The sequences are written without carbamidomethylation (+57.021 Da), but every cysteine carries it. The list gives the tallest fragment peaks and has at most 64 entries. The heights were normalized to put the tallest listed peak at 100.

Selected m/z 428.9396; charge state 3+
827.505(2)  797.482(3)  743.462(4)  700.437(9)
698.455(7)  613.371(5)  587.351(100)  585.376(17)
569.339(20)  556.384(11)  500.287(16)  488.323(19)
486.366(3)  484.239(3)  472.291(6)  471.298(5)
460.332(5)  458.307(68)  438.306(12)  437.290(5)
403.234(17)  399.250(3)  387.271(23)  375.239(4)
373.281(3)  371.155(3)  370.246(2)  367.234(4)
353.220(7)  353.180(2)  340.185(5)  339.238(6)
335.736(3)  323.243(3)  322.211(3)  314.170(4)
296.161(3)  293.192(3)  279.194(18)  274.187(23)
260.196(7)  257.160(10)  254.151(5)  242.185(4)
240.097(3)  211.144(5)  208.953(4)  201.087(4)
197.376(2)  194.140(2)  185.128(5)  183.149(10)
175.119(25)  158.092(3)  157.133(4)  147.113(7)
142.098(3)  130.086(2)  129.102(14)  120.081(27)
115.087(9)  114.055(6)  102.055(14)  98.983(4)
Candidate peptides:
  LKVFPIEAIVR [0.98]
Modifications: none | Molecular formula: C62H105N15O14 | Monoisotopic mass: 1283.7965 Da | Explained intensity: 70% | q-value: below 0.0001 | Source protein: Phosphoribosylaminoimidazole-succinocarboxamide synthase (SMACR_02892, A0A8S8ZIL8) | Precursor neutral mass: 1283.797 Da | Residues the ladder does not order: L1-K2, V3-F4
Assigned peaks:
827.505(2) [b7]  797.482(3) [y7]  743.462(4) [?]  700.437(9) [y6]
698.455(7) [b6]  613.371(5) [?]  587.351(100) [y5]  585.376(17) [b5]
569.339(20) [y5-H2O]  556.384(11) [?]  500.287(16) [?]  488.323(19) [b4]
486.366(3) [?]  484.239(3) [?]  472.291(6) [internal KVFP]  471.298(5) [b4-NH3]
460.332(5) [a4]  458.307(68) [y4]  438.306(12) [?]  437.290(5) [?]
403.234(17) [?]  399.250(3) [y7++]  387.271(23) [y3]  375.239(4) [internal KVF]
373.281(3) [?]  371.155(3) [?]  370.246(2) [y3-NH3]  367.234(4) [?]
353.220(7) [?]  353.180(2) [?]  340.185(5) [internal PIE]  339.238(6) [?]
335.736(3) [?]  323.243(3) [b3-H2O]  322.211(3) [?]  314.170(4) [internal IEA]
296.161(3) [internal IEA-H2O]  293.192(3) [b5++]  279.194(18) [?]  274.187(23) [y2]
260.196(7) [?]  257.160(10) [y2-NH3]  254.151(5) [?]  242.185(4) [b2]
240.097(3) [?]  211.144(5) [internal PI]  208.953(4) [?]  201.087(4) [internal EA]
197.376(2) [?]  194.140(2) [y3++]  185.128(5) [internal AI]  183.149(10) [internal PI-CO]
175.119(25) [y1]  158.092(3) [y1-NH3]  157.133(4) [internal AI-CO]  147.113(7) [?]
142.098(3) [?]  130.086(2) [?]  129.102(14) [?]  120.081(27) [imm F]
115.087(9) [?]  114.055(6) [?]  102.055(14) [imm E]  98.983(4) [?]

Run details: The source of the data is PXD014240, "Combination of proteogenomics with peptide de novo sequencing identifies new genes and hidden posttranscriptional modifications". Source organism: Sordaria macrospora. The protease here was trypsin.